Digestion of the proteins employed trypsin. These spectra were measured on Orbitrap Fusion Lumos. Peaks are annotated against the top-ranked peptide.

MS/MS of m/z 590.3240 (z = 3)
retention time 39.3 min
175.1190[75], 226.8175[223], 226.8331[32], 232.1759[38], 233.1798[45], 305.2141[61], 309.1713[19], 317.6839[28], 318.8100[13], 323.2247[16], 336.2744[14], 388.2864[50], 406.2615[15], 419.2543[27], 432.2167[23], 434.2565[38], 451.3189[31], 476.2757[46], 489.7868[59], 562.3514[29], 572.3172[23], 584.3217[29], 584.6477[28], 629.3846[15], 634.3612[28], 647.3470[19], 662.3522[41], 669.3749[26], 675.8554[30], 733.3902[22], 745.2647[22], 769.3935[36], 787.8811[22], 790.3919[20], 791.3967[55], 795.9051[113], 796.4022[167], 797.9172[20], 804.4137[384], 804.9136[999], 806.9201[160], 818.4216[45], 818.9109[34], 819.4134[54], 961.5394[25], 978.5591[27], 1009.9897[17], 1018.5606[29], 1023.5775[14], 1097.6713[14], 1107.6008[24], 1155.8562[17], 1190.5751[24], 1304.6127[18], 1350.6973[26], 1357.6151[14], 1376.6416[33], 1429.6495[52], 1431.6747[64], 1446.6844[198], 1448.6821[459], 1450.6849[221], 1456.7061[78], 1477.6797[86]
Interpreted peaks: 175.1190 (y1), 432.2167 (y3), 978.5591 (y5), 489.7868 (y5++), 1107.6008 (y6), 647.3470 (y7++), 1350.6973 (y8), 675.8554 (y8++), 419.2543 (b1), 476.2757 (b2), 662.3522 (b3), 791.3967 (b4), 669.3749 (b6++), 733.3902 (b7++), 797.9172 (b8++), 961.5394 (y5-NH3), 634.3612 (a3), 584.3217 (prec-H2O+++), 584.6477 (prec-NH3+++), 305.2141 (cleaved tag)
Candidate: [TMTpro]-NGWENK[TMTpro]QER
Confidence in the match: 0.90
Modifications: a TMTpro tag on the N-terminus and a TMTpro tag on K6
Calculated monoisotopic mass: 1767.9513 Da
Precursor mass error: -0.7 ppm
Explained intensity: 15%
Bonds covered: 7 of 8
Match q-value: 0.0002
Stretches of unproven order: N5-K6